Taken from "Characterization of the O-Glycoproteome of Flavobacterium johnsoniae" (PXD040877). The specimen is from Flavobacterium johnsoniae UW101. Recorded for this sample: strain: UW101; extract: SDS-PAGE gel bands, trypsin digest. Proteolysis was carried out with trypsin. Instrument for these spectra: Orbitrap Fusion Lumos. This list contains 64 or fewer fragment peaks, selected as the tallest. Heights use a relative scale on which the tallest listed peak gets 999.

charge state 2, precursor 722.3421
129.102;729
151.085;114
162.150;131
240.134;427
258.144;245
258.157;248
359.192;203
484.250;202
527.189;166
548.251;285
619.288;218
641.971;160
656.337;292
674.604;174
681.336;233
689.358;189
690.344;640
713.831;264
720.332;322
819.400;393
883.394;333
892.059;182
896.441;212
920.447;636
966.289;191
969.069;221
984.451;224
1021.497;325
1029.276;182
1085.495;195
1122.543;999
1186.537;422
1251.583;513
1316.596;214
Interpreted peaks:
240.134: b(2)-H2O
258.144: b(2)
258.157: y(2)-CH4SO
359.192: b(3)
484.250: y(4)-CH4SO
548.251: y(4)
619.288: y(5)
656.337: y(6)-CH4SO
690.344: parent-CH4SO^2
713.831: parent-NH3^2
720.332: y(6)
819.400: y(7)-CH4SO
883.394: y(7)
896.441: b(8)
920.447: y(8)-CH4SO
984.451: y(8)
1021.497: y(9)-CH4SO
1085.495: y(9)
1122.543: b(10)
1186.537: y(10)
1251.583: y(11)-CH4SO
Hits:
* KETTTYTAPEM(ox)R	highly likely
Modifications: oxidation on M11
Chemical formula: C60H98N16O23S
Calculated monoisotopic mass: 1442.6711 Da
Mass error: -1.0 ppm
Explained intensity: 72%
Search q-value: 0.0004
Protein: Hypothetical lipoprotein (Fjoh_0823, A5FLQ8)
Peptide ends: one end was not made by the enzyme
Residues the ladder does not order: K1-E2, P9-E10, M11-R12